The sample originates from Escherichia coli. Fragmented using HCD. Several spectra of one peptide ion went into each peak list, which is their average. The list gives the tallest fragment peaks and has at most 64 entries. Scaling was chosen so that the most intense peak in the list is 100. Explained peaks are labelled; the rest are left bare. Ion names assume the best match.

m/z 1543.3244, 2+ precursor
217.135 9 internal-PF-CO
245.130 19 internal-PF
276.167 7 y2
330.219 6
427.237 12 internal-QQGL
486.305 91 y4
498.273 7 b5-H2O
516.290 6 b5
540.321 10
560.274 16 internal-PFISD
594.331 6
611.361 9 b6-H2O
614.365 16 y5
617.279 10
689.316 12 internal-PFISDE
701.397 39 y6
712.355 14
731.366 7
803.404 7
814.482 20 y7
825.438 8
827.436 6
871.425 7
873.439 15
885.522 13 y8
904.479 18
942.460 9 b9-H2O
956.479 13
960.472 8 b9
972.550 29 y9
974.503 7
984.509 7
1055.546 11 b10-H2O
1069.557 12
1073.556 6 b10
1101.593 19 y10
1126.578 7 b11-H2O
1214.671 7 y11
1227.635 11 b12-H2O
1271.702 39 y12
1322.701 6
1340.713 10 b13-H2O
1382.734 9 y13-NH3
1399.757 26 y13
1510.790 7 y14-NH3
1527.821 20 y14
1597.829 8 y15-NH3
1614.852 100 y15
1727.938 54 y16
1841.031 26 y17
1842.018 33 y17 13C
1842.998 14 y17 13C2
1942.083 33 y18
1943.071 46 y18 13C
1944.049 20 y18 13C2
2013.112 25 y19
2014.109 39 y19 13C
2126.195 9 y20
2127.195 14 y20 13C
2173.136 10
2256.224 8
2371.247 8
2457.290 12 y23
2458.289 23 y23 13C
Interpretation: ASLPFISDELATLISQQGLESALSQPLTR
Estimated confidence: very strong
Molecular formula: C136H225N35O46
Theoretical neutral mass: 3084.6343 Da
Intensity explained: 84%